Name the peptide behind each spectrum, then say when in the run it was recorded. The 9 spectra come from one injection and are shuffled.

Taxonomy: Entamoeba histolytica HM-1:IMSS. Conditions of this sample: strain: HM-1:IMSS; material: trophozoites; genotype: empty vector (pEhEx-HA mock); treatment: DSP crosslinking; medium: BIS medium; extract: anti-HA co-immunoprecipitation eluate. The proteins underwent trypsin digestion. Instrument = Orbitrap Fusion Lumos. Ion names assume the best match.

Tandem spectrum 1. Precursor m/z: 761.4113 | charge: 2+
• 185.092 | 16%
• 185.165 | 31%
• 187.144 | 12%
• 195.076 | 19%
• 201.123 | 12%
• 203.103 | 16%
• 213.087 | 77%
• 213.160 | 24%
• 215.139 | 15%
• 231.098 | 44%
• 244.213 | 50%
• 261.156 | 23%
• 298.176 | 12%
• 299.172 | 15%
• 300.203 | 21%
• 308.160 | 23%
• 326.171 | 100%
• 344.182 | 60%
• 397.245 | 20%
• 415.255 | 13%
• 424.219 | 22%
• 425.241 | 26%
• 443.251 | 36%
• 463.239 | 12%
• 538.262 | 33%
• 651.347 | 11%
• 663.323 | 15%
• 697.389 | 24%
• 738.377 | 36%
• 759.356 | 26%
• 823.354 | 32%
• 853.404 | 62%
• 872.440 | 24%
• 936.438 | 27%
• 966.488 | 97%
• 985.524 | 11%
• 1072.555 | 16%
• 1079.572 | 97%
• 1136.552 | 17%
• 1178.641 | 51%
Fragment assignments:
internal IV-CO: 185.165
internal TI-CO: 187.144
internal SL: 201.123
a2: 203.103
b2-H2O: 213.087
internal IV: 213.160
internal TI: 215.139
b2: 231.098
y2: 261.156
b3-H2O: 326.171
b3: 344.182
a4: 415.255
y3: 424.219
b4-H2O: 425.241
b4: 443.251
y4: 538.262
y5: 651.347
y6: 738.377
y7: 853.404
y8: 966.488
y9: 1079.572
y10: 1178.641
Candidate: ETIVILDSLNYNK
Probability: 99%
Looks chimeric with: GDLTSLLC(cam)GVM(ox)ANR (2+, m/z 761.87): y6 663.323, y7 823.354, y8 936.438, y10 1136.552
Recorded at 71.4 min

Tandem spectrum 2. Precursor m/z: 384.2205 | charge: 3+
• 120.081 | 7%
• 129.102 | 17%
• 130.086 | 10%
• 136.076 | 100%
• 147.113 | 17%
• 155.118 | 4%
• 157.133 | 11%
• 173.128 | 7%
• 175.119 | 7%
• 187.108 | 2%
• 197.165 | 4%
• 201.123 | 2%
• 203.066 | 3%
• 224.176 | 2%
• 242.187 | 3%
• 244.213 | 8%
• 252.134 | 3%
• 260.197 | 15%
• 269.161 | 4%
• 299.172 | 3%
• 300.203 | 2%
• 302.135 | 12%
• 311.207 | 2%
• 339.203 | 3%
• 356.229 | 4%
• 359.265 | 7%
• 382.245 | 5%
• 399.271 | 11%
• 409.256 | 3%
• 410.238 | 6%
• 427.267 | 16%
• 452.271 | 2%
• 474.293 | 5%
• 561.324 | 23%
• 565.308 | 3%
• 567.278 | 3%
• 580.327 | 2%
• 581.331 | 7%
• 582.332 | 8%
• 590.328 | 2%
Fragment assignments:
y1-H2O: 129.102
y1-NH3: 130.086
imm Y: 136.076
y1: 147.113
internal SD: 203.066
b2-H2O: 224.176
b2: 242.187
y2: 260.197
internal INA: 299.172
internal SDV: 302.135
b3-NH3: 339.203
b3: 356.229
y3: 359.265
a4: 399.271
b4-H2O: 409.256
b4-NH3: 410.238
b4: 427.267
y4: 474.293
y5: 561.324
b5: 590.328
Candidate: KINAYSDVLK
Probability: 99%
Recorded at 42.5 min

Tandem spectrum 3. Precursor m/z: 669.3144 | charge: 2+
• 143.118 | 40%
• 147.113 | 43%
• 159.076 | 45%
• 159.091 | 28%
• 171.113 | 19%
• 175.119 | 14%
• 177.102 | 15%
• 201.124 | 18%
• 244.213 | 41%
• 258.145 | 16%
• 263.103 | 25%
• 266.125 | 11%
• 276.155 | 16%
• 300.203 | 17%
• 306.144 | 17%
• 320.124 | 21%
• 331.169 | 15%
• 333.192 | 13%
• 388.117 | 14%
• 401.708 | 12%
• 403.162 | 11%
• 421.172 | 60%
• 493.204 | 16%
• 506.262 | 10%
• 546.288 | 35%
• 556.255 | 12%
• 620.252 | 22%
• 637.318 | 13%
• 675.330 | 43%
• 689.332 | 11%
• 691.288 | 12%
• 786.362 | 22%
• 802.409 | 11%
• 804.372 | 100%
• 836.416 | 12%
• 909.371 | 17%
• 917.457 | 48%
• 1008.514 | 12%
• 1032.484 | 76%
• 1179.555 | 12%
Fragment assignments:
y1: 147.113
b2: 159.076
y2-H2O: 258.145
internal FD: 263.103
y2: 276.155
b3: 306.144
internal GFD: 320.124
b4-H2O: 403.162
b4: 421.172
y5: 546.288
y6: 675.330
y7-H2O: 786.362
y7: 804.372
y8: 917.457
y9: 1032.484
y10: 1179.555
Candidate: TGFDIEEGNVEK
Probability: 99%
Recorded at 50.9 min

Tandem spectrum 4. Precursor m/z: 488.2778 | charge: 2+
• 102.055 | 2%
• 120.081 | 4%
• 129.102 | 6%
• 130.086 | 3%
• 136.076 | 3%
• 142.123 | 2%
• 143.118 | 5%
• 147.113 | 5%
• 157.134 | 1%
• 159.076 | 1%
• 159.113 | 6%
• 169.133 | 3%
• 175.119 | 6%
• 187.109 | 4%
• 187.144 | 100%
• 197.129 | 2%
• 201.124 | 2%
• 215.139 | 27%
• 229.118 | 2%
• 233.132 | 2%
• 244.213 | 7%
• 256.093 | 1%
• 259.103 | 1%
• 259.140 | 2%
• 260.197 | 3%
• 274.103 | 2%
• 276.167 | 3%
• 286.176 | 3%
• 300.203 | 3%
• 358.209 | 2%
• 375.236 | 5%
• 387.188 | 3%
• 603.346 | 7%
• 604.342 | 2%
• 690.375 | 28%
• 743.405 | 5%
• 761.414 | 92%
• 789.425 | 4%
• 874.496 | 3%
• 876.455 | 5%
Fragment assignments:
internal AS: 159.076
y1: 175.119
a2: 187.144
b2-H2O: 197.129
internal VT: 201.124
b2: 215.139
internal DI: 229.118
internal ASD-H2O: 256.093
y2-NH3: 259.140
internal ASD: 274.103
y2: 276.167
b3: 286.176
y3-NH3: 358.209
y3: 375.236
internal LASD: 387.188
y5: 603.346
y6: 690.375
y7-H2O: 743.405
y7: 761.414
y8: 874.496
Candidate: TLASDIVTR
Probability: 99%
Recorded at 46.6 min

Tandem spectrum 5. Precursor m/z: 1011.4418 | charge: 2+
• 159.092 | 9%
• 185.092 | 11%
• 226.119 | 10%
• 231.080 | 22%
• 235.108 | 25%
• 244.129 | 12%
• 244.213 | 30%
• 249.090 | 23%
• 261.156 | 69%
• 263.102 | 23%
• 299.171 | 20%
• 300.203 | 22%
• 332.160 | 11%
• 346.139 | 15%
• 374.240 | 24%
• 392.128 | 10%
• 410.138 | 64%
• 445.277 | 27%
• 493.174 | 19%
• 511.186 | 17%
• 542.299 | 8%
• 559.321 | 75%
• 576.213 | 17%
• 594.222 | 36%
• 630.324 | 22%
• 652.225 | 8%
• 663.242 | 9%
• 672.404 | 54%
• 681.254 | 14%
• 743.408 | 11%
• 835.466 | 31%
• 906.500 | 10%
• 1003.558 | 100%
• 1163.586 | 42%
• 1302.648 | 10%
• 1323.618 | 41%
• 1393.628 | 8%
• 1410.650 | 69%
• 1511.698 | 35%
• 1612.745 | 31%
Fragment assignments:
internal M(ox)T-H2O: 231.080
a2: 235.108
y2-NH3: 244.129
internal M(ox)T: 249.090
y2: 261.156
b2: 263.102
internal INA: 299.171
internal PAY: 332.160
b3-CH4SO: 346.139
y3: 374.240
b3-H2O: 392.128
b3: 410.138
y4: 445.277
b4-H2O: 493.174
b4: 511.186
y5: 559.321
b5-H2O: 594.222
internal PAYINA: 630.324
y6: 672.404
b6-H2O: 681.254
y7: 835.466
y8: 906.500
y9: 1003.558
y10: 1163.586
y11: 1323.618
y12-NH3: 1393.628
y12: 1410.650
y13: 1511.698
y14: 1612.745
Candidate: DFM(ox)TTSC(cam)C(cam)PAYINAINK
Probability: 99%
Recorded at 59.5 min

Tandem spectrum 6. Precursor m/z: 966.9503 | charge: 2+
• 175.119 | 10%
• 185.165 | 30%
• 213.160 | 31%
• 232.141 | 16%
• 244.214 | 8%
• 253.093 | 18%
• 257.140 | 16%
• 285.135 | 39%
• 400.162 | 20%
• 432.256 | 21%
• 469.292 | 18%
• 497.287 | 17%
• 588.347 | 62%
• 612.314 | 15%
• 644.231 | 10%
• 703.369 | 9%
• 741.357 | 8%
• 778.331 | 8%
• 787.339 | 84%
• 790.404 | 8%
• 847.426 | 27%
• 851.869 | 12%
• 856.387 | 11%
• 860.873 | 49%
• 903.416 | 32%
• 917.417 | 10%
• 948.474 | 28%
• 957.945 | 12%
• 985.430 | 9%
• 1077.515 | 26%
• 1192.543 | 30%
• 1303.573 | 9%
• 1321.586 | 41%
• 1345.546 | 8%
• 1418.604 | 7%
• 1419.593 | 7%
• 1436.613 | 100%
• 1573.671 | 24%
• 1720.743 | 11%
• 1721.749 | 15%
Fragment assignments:
y1: 175.119
a2: 185.165
b2: 213.160
y2: 232.141
internal HD: 253.093
internal FH-CO: 257.140
internal FH: 285.135
internal FHD: 400.162
y4: 432.256
a4: 469.292
b4: 497.287
y6: 588.347
b5: 612.314
y7: 703.369
b6: 741.357
y15-H2O^2+: 778.331
y15^2+: 787.339
y8: 790.404
y9: 847.426
y16-H2O^2+: 851.869
b7: 856.387
y16^2+: 860.873
y17^2+: 917.417
y10: 948.474
precursor-H2O^2+: 957.945
b8: 985.430
y11: 1077.515
y12: 1192.543
y13-H2O: 1303.573
y13: 1321.586
b12: 1345.546
y14-H2O: 1418.604
y14-NH3: 1419.593
y14: 1436.613
y15: 1573.671
y16: 1720.743
y16 iso1: 1721.749
Candidate: VIFHDEDETGSDGVSIGR
Probability: 99%
Recorded at 50.4 min

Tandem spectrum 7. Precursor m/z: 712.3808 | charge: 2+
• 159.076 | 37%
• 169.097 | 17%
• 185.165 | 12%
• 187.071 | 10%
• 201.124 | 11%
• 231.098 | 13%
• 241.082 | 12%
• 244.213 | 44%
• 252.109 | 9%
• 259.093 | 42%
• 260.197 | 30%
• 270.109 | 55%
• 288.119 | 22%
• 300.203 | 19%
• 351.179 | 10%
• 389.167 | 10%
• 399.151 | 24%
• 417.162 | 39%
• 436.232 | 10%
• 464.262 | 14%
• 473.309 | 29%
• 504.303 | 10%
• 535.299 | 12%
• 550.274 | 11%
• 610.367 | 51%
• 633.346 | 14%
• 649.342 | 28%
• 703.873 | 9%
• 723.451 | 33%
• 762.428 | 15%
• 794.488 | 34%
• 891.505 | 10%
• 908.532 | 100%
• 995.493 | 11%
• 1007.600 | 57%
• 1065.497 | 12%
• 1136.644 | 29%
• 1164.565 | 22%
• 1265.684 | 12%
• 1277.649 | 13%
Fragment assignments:
b2: 159.076
internal TE: 231.098
internal EE-H2O: 241.082
internal HN: 252.109
internal EE: 259.093
y2: 260.197
b3-H2O: 270.109
b3: 288.119
internal HNV: 351.179
a4: 389.167
b4-H2O: 399.151
b4: 417.162
internal NALH: 436.232
internal LHNV: 464.262
y4: 473.309
y9^2+: 504.303
y5: 610.367
y11^2+: 633.346
precursor-NH3^2+: 703.873
y6: 723.451
y7: 794.488
y8-NH3: 891.505
y8: 908.532
y9: 1007.600
b10: 1065.497
y10: 1136.644
b11: 1164.565
y11: 1265.684
b12: 1277.649
Candidate: GTEEVNALHNVLK
Probability: 99%
Recorded at 52.3 min

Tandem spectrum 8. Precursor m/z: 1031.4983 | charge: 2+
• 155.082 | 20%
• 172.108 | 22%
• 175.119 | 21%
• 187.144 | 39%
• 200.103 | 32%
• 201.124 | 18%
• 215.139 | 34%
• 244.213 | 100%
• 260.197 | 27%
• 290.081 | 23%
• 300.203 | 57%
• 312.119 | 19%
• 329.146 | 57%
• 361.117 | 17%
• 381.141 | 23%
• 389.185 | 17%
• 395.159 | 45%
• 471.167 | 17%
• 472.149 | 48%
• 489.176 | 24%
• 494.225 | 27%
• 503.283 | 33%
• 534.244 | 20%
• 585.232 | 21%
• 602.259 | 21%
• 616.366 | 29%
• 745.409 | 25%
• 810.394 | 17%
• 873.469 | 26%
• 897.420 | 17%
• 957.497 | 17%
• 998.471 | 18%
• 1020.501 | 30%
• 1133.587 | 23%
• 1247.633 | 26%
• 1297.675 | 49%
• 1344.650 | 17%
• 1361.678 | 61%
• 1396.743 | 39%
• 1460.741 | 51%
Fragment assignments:
a2: 172.108
b2: 200.103
y2: 260.197
internal EC(cam): 290.081
b3-NH3: 312.119
b3: 329.146
internal AEC(cam): 361.117
internal LM(ox)Q: 389.185
b4-H2O: 471.167
b4-NH3: 472.149
b4: 489.176
y4: 503.283
b5-NH3: 585.232
b5: 602.259
y5: 616.366
y6: 745.409
y7: 873.469
y8: 1020.501
y9: 1133.587
y10: 1247.633
y11-CH4SO: 1297.675
y11-NH3: 1344.650
y11: 1361.678
y12-CH4SO: 1396.743
y12: 1460.741
Candidate: QAEC(cam)IVNNLM(ox)QELNEIK
Probability: 99%
Recorded at 78.3 min

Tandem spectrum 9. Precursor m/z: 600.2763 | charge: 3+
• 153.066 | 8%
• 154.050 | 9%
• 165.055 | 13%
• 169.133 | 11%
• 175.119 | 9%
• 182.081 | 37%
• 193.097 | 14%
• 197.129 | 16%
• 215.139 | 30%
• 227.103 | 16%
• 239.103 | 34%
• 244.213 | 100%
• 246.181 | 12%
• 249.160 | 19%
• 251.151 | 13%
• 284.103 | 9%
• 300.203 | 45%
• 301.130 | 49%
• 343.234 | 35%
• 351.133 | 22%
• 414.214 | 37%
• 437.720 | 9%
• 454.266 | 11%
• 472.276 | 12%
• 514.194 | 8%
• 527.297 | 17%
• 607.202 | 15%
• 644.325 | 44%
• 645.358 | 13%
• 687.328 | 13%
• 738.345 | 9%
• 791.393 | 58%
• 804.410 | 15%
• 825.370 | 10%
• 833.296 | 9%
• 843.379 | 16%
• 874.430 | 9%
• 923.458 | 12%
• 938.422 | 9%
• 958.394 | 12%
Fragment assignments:
y2: 246.181
b2: 301.130
y3: 343.234
b3: 414.214
y4-H2O: 454.266
y4: 472.276
b4: 527.297
y6: 644.325
b5: 687.328
y7: 791.393
b7-H2O: 843.379
y8-CH4SO: 874.430
y8: 938.422
Candidate: YHIIC(cam)SSM(ox)FGDEPVK
Probability: 99%
Recorded at 52.6 min